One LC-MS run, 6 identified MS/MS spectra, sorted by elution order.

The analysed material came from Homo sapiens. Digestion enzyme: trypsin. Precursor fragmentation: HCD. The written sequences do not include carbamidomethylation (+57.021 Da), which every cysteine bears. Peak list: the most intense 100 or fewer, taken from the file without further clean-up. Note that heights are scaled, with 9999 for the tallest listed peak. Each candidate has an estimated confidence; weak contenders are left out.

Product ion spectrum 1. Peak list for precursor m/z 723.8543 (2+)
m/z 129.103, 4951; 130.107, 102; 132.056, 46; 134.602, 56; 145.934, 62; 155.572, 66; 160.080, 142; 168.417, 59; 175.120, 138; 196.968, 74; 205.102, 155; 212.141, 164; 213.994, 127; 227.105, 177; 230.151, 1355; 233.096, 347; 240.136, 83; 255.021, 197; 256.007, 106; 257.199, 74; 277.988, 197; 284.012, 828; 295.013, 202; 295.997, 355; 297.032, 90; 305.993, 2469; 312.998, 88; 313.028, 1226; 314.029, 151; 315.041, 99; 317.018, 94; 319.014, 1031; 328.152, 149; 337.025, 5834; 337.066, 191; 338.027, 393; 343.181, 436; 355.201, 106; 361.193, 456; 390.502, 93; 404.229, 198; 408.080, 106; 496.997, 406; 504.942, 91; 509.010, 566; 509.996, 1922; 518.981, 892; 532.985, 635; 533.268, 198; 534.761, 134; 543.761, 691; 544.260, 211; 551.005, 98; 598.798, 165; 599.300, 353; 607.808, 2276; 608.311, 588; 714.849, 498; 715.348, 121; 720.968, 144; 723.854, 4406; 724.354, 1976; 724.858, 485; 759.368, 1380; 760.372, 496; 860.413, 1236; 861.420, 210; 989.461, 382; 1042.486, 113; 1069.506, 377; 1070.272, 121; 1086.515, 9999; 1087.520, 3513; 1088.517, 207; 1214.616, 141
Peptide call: MTKPETPEETQR
Match probability: 99%
Modified residues: none
Identified fragments:
mz,ion
175.120,y1
205.102,a2
212.141,internal TK-18
227.105,internal PE
230.151,internal TK
233.096,b2
328.152,internal PET
343.181,b3-18
355.201,internal KPE
361.193,b3
404.229,y3
533.268,y4
534.761,y9-18^2
543.761,y9^2
544.260,y9^2 isotope
598.798,y10-18^2
599.300,y10-17^2
607.808,y10^2
608.311,y10^2 isotope
714.849,precursor-18^2
715.348,precursor-18^2 isotope
723.854,precursor^2
724.354,precursor^2 isotope
724.858,precursor^2 2nd isotope
759.368,y6
760.372,y6 isotope
860.413,y7
861.420,y7 isotope
989.461,y8
1086.515,y9
1087.520,y9 isotope
1088.517,y9 2nd isotope
1214.616,y10

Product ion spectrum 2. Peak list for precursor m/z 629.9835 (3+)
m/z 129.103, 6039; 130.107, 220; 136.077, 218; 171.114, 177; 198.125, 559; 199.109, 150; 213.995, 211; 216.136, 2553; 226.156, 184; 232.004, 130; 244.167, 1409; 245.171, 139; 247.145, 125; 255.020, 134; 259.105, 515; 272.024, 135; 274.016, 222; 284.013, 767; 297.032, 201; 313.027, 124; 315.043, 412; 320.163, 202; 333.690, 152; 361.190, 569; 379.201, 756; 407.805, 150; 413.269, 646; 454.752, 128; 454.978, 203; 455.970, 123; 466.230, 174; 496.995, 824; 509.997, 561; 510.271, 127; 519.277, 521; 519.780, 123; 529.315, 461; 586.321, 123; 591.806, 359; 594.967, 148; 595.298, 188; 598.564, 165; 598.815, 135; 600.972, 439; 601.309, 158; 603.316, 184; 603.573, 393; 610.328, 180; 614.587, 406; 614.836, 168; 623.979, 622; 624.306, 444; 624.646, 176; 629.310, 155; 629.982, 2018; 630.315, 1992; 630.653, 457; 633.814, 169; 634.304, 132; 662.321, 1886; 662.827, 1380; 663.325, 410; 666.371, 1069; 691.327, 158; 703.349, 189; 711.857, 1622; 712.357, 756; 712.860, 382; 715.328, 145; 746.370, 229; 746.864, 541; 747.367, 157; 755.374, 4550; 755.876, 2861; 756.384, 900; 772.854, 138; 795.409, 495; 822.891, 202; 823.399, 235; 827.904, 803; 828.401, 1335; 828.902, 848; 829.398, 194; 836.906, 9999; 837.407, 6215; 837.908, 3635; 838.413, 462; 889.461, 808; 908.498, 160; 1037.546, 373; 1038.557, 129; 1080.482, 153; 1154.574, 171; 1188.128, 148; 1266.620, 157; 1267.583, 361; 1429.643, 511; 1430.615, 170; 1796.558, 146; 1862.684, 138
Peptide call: SKYSVGNDELEHREPK
Match probability: 99%
Modified residues: none
Identified fragments:
mz,ion
129.103,y1-18
130.107,y1-18 isotope
136.077,imm(Y)
198.125,b2-18
199.109,b2-17
216.136,b2
226.156,y2-18
244.167,y2
245.171,y2 isotope
333.690,y5^2
361.190,b3-18
379.201,b3
454.752,y7^2
466.230,b4
510.271,y8-18^2
519.277,y8^2
519.780,y8^2 isotope
529.315,y4
600.972,y15^3
601.309,y15^3 isotope
623.979,precursor-18^3
629.982,precursor^3
630.315,precursor^3 isotope
630.653,precursor^3 2nd isotope
633.814,y10^2
662.321,y11^2
662.827,y11^2 isotope
663.325,y11^2 2nd isotope
666.371,y5
703.349,y12-17^2
711.857,y12^2
712.357,y12^2 isotope
712.860,y12^2 2nd isotope
746.370,y13-18^2
746.864,y13-17^2
747.367,y13-17^2 isotope
755.374,y13^2
755.876,y13^2 isotope
756.384,y13^2 2nd isotope
795.409,y6
822.891,b14^2
823.399,b14^2 isotope
827.904,y14-18^2
828.401,y14-17^2
828.902,y14-17^2 isotope
829.398,y14-17^2 2nd isotope
836.906,y14^2
837.407,y14^2 isotope
837.908,y14^2 2nd isotope
838.413,y14^2 3rd isotope
908.498,y7
1037.546,y8
1038.557,y8 isotope
1266.620,y10

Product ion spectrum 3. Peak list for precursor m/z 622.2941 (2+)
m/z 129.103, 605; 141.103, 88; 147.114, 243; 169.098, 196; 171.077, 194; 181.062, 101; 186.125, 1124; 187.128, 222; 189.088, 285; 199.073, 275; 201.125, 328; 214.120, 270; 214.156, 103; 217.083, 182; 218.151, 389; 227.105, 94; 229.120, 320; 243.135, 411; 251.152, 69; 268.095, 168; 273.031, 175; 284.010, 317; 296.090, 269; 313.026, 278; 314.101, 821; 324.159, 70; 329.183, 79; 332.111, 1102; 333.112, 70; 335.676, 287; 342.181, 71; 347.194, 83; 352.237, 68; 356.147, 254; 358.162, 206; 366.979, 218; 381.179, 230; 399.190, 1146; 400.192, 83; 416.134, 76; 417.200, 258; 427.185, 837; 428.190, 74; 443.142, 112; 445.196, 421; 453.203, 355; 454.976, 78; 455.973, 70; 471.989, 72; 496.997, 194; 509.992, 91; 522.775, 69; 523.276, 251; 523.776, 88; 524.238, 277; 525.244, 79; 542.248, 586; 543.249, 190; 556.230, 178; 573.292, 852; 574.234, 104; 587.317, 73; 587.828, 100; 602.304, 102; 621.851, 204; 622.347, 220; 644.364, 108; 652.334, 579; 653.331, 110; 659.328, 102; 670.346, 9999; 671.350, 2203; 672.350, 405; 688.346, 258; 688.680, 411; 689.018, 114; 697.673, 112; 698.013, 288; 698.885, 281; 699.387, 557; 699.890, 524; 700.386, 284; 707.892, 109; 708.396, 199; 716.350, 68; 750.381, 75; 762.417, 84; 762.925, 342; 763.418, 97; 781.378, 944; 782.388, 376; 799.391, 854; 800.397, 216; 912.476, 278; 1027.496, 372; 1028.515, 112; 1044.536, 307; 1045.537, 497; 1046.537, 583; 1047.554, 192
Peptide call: ESDLEPPEEAK
Match probability: 99%
Modified residues: none
Identified fragments:
mz,ion
129.103,y1-18
147.114,y1
189.088,a2
199.073,b2-18
201.125,y2-17
217.083,b2
218.151,y2
227.105,internal EP
229.120,internal DL
243.135,internal LE
314.101,b3-18
324.159,internal EPP
329.183,y3-18
332.111,b3
333.112,b3 isotope
335.676,y6^2
347.194,y3
356.147,internal PEE
358.162,internal DLE
417.200,a4
427.185,b4-18
428.190,b4-18 isotope
445.196,b4
453.203,internal EPPE
524.238,internal PPEEA
525.244,internal PPEEA isotope
556.230,b5-18
573.292,y5
574.234,b5
652.334,y6-18
653.331,y6-18 isotope
670.346,y6
671.350,y6 isotope
672.350,y6 2nd isotope
781.378,y7-18
782.388,y7-18 isotope
799.391,y7
800.397,y7 isotope
912.476,y8
1027.496,y9

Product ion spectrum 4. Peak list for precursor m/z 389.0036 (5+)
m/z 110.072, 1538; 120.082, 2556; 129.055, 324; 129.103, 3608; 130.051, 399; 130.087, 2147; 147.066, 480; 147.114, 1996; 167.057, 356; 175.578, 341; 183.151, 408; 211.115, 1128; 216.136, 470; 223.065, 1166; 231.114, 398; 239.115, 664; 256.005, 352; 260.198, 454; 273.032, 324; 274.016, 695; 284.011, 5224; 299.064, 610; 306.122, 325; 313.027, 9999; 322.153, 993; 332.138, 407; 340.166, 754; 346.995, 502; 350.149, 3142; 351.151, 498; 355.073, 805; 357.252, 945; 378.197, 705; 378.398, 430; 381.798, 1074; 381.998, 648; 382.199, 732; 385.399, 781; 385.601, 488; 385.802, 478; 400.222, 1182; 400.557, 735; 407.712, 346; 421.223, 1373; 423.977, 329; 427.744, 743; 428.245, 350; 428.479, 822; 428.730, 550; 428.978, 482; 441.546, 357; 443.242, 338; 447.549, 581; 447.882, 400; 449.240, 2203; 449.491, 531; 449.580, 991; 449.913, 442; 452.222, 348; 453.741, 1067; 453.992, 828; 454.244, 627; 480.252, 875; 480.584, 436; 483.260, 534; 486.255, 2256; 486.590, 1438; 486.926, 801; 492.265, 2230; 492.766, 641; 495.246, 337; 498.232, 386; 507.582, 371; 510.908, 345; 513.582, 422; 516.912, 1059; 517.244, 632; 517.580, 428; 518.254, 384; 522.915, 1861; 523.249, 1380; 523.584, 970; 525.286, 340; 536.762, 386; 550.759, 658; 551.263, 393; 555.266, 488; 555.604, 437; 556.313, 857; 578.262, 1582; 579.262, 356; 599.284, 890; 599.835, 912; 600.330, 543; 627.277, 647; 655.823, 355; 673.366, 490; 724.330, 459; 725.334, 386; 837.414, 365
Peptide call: ETHVEFSKEDRPEPIK
Match probability: 99%
Modified residues: none
Identified fragments:
mz,ion
110.072,imm(H)
120.082,imm(F)
129.103,y1-18
130.087,y1-17
147.114,y1
175.578,b3-18^2
260.198,y2
340.166,a3
350.149,b3-18
351.151,b3-18 isotope
357.252,y3
385.399,precursor-18^5
385.601,precursor-17^5
385.802,precursor-17^5 isotope
400.222,y10^3
400.557,y10^3 isotope
427.744,y7^2
428.245,y7^2 isotope
449.240,y11^3
483.260,y8-18^2
492.265,y8^2
492.766,y8^2 isotope
498.232,internal EDRP
525.286,y13^3
556.313,y9^2
578.262,b5-18
579.262,b5-18 isotope
599.835,y10^2
673.366,y11^2

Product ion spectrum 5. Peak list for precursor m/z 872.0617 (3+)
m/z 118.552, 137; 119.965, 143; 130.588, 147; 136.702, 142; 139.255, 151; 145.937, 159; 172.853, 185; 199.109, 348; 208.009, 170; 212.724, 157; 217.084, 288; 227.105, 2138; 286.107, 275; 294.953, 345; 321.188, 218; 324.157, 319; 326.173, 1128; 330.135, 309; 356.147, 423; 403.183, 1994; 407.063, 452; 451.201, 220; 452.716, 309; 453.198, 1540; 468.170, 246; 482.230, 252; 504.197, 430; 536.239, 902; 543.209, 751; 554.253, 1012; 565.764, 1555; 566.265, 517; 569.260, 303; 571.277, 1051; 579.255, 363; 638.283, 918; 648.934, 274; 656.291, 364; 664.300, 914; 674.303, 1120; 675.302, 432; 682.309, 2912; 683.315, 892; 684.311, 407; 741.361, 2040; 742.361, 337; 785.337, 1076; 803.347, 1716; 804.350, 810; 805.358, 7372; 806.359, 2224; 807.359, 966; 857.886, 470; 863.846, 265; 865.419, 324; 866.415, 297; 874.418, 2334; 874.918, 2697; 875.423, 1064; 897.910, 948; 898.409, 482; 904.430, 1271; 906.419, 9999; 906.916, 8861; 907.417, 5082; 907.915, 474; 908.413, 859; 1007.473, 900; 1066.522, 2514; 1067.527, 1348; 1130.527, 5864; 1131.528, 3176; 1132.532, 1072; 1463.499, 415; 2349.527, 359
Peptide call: SSEEAGLEPPEETQPEVPEEM[+15.9949]QR
Match probability: 90%
Modified residues: oxidation on M21
Identified fragments:
mz,ion
199.109,internal EP-28
217.084,internal SE
227.105,internal EP
286.107,b3-18
324.157,internal EPP
326.173,internal PEV
356.147,internal PEE
403.183,y6^2
452.716,y7^2
453.198,internal EPPE
504.197,b5
543.209,b6-18
554.253,internal PPEET
565.764,y9^2
566.265,y9^2 isotope
579.255,y4
656.291,b7-18
674.303,b7
675.302,b7 isotope
682.309,internal PPEETQ
683.315,internal PPEETQ isotope
741.361,y6-64
742.361,y6-64 isotope
785.337,b8-18
803.347,b8
804.350,b8 isotope
805.358,y6
806.359,y6 isotope
807.359,y6 2nd isotope
857.886,y14^2
874.418,y15-64^2
874.918,y15-64^2 isotope
875.423,y15-64^2 2nd isotope
897.910,y15-17^2
898.409,y15-17^2 isotope
904.430,y7
906.419,y15^2
906.916,y15^2 isotope
907.417,y15^2 2nd isotope
907.915,y15^2 3rd isotope
1066.522,y9-64
1067.527,y9-64 isotope
1130.527,y9
1131.528,y9 isotope
1132.532,y9 2nd isotope

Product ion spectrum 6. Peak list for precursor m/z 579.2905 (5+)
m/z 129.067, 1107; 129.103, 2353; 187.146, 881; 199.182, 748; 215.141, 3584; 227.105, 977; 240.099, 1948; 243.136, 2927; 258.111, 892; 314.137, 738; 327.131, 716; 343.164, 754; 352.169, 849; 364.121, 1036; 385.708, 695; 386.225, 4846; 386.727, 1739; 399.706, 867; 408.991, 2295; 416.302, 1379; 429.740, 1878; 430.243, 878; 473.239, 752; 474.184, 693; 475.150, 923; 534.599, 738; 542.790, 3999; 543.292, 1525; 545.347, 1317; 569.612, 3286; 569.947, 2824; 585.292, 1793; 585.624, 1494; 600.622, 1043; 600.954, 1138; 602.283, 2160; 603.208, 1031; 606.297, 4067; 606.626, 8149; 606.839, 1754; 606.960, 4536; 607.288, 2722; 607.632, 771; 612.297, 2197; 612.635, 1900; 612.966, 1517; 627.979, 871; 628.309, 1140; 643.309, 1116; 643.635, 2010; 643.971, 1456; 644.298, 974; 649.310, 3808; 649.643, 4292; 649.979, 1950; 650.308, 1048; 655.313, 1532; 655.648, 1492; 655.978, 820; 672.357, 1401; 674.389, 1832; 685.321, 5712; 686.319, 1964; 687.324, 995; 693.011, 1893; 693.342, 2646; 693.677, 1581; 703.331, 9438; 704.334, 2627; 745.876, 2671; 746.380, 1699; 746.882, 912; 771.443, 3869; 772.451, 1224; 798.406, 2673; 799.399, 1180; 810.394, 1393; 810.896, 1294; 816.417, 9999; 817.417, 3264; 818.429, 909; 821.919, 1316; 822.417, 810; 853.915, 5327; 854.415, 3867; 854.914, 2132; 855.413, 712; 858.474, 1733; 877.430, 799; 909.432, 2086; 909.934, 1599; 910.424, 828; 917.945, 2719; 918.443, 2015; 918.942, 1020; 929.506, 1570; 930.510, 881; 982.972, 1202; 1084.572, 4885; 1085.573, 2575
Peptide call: KTNEETILEQSEM[+15.9949]MKPESPEEIRK
Match probability: 95%
Could also be: KTNEETILEQSEMM[+15.9949]KPESPEEIRK (5%)
Modified residues: oxidation on M13
Identified fragments under the best match:
mz,ion
129.103,y1-18
187.146,internal TI-28
215.141,internal TI
227.105,internal PE
240.099,internal EQ-18
243.136,internal LE
258.111,internal EQ
314.137,internal PES
343.164,b6-18^2
352.169,b6^2
364.121,internal SEM[+15.9949]
386.225,y6^2
386.727,y6^2 isotope
399.706,b7-18^2
416.302,y3
429.740,y7^2
430.243,y7^2 isotope
473.239,b4
474.184,internal TNEE
542.790,y9^2
543.292,y9^2 isotope
545.347,y4
569.612,y14^3
569.947,y14^3 isotope
585.292,b10-17^2
602.283,b5
606.839,y10^2
612.297,y15^3
612.635,y15^3 isotope
612.966,y15^3 2nd isotope
655.313,y16^3
655.648,y16^3 isotope
655.978,y16^3 2nd isotope
672.357,y11^2
674.389,y5
685.321,b6-18
686.319,b6-18 isotope
687.324,b6-18 2nd isotope
693.011,y17^3
693.342,y17^3 isotope
693.677,y17^3 2nd isotope
703.331,b6
704.334,b6 isotope
745.876,y12^2
746.380,y12^2 isotope
746.882,y12^2 2nd isotope
771.443,y6
772.451,y6 isotope
798.406,b7-18
810.394,y13^2
810.896,y13^2 isotope
816.417,b7
817.417,b7 isotope
821.919,y14-64^2
822.417,y14-64^2 isotope
853.915,y14^2
854.415,y14^2 isotope
854.914,y14^2 2nd isotope
855.413,y14^2 3rd isotope
858.474,y7
909.432,y15-17^2
909.934,y15-17^2 isotope
917.945,y15^2
918.443,y15^2 isotope
918.942,y15^2 2nd isotope
929.506,b8
930.510,b8 isotope
1084.572,y9
1085.573,y9 isotope